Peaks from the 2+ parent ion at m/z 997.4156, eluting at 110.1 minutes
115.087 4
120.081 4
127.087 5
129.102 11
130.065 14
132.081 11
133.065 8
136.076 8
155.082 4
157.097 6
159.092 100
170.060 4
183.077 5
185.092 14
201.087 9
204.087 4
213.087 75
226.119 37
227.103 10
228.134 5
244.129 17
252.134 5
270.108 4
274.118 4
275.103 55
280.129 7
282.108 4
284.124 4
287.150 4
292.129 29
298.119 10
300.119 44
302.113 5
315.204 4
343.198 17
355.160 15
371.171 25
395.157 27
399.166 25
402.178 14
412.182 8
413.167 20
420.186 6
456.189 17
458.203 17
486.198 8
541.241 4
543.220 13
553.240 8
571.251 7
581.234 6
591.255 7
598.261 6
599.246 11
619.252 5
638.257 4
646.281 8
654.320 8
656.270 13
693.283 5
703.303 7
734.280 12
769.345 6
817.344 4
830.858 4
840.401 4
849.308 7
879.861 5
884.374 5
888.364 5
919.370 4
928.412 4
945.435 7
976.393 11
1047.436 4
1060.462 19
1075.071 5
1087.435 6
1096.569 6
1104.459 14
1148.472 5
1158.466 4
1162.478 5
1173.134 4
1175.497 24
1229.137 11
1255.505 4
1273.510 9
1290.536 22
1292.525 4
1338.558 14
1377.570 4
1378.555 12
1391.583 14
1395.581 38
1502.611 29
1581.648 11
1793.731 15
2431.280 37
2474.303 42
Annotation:
| m/z | ion |
|---|---|
| 292.13 | y2 |
| 420.19 | y3 |
| 646.28 | y5 |
| 703.30 | y6 |
| 817.34 | y7 |
| 945.44 | y8 |
| 1060.46 | y9 |
| 1175.50 | y10 |
| 1338.56 | y11 |
| 1395.58 | y12 |
| 1581.65 | y13 |
| 1793.73 | y15 |
| 201.09 | b2 |
| 413.17 | b4 |
| 599.25 | b5 |
| 656.27 | b6 |
| 274.12 | y2-H2O |
| 402.18 | y3-H2O |
| 928.41 | y8-NH3 |
| 1158.47 | y10-NH3 |
| 1377.57 | y12-H2O |
| 1378.56 | y12-NH3 |
| 888.36 | y15-H2O^2 |
| 183.08 | b2-H2O |
| 280.13 | b3-H2O |
| 395.16 | b4-H2O |
| 581.23 | b5-H2O |
| 638.26 | b6-H2O |
| 1273.51 | b11-H2O |
| 571.25 | a5 |
| 282.11 | SPD-H2O internal |
| 284.12 | GPE internal |
| 300.12 | SPD internal |
| 355.16 | PEQ internal |
| 399.17 | PDW internal |
| 412.18 | GPEQ internal |
| 456.19 | PDWG internal |
| 486.20 | SPDW internal |
| 541.24 | PEQW internal |
| 619.25 | PDWGY internal |
| 734.28 | PDWGYD internal |
| 136.08 | imm(Y) |
| 159.09 | imm(W) |
Potential peptides:
1. (ac)-ASPDWGYDDKNGPEQWS	high
Modified residues: acetylation on the N-terminus
Formula: C88H116N22O32
Calculated mass: 1992.8126 Da
Mass error: +2.0 ppm
Cleavages seen: 12 of 16
Organism: Homo sapiens
Precursor neutral mass: 1992.817 Da

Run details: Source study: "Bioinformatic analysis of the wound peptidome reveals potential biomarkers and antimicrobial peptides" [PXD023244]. Species of origin: Homo sapiens. Sample conditions: material: wound fluid; method: Q Exactive HF-X, label free, data-dependent acquisition. No protease step here; the peptides were measured undigested.